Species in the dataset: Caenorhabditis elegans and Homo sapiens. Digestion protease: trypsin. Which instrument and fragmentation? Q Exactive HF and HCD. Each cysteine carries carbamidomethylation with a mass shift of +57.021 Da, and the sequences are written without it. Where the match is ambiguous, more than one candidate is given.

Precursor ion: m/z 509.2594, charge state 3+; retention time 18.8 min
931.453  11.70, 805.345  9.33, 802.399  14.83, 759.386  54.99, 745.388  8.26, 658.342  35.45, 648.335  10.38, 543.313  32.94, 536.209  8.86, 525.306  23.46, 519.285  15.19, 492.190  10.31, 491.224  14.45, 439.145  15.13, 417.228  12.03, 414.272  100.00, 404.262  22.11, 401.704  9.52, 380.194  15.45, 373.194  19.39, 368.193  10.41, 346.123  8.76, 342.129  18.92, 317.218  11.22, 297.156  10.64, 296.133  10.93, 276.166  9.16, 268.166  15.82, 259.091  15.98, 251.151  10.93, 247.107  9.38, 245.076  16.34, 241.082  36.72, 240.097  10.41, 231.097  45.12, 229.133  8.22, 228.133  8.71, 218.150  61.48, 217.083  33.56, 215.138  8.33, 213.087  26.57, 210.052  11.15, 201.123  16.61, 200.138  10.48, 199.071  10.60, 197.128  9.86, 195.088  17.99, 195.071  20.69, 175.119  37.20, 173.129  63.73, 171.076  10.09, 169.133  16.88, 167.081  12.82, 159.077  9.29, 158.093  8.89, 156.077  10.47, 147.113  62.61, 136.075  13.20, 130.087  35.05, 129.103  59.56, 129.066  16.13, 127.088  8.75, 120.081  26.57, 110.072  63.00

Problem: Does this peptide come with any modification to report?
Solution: No, nothing to report.

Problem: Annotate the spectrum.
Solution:
147.113,y1 +K
404.262,y3 +TR
519.285,y4 +D
648.335,y5 +E
745.388,y6 +P
373.194,y6²⁺
802.399,y7 +G
401.704,y7²⁺
931.453,y8 +E
201.123,b2 +TV
129.103,y1-H2O
130.087,y1-NH3
173.129,a2
296.133,internal-GHT
342.129,internal-PED
346.123,internal-EDT
110.072,imm(H)

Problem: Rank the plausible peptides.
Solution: TVGHTVEGPEDTRK, probability 99%

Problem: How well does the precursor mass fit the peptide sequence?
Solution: The theoretical m/z is 509.2584, which gives an error of +2.1 ppm.

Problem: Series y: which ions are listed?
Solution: y1, y3, y4, y5, y6, y7 and y8.

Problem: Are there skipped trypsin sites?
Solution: Count: 1. Location: after R13.